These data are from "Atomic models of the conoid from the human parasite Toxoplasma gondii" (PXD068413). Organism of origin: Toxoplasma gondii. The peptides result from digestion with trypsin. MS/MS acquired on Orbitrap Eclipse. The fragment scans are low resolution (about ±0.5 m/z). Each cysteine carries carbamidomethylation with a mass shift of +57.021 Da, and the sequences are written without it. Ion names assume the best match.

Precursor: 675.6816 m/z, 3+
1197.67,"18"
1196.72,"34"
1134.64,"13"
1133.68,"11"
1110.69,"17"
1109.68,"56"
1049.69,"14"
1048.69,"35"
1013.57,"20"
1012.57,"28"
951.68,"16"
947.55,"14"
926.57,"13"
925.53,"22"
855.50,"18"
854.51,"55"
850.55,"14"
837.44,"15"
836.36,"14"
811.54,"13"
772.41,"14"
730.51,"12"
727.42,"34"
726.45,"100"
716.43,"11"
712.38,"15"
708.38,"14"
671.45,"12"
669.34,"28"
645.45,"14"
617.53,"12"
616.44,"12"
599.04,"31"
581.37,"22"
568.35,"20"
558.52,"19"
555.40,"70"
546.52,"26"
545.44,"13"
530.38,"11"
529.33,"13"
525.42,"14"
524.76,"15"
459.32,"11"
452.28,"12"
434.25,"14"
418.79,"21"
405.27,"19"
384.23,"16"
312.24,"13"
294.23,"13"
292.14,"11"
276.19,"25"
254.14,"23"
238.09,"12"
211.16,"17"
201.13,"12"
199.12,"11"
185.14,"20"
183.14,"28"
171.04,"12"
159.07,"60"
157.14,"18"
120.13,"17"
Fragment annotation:
276.19  y2
405.27  y3
568.35  y4
669.34  y5
726.45  y6
854.51  y7
925.53  y8
1012.57  y9
1109.68  y10
555.40  y10 2+
1196.72  y11
599.04  y11 2+
772.41  y14 2+
201.13  b2
730.51  b7
157.14  y1-H2O
708.38  y6-H2O
837.44  y7-NH3
546.52  y10-H2O 2+
120.13  imm F
727.42  y6 M+1
855.50  y7 M+1
926.57  y8 M+1
1110.69  y10 M+1
1197.67  y11 M+1
Peptide: LSAPLTFVSPSAQGTYETR
P(correct): 0.99
Formula: C90H141N23O30 | Mass error: +0.7 ppm | Matched intensity: 53% | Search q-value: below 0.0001 | Protein's organism: Toxoplasma gondii | Residues whose order the peaks leave open: L1-S2, A3-L5, T6-F7, T18-R19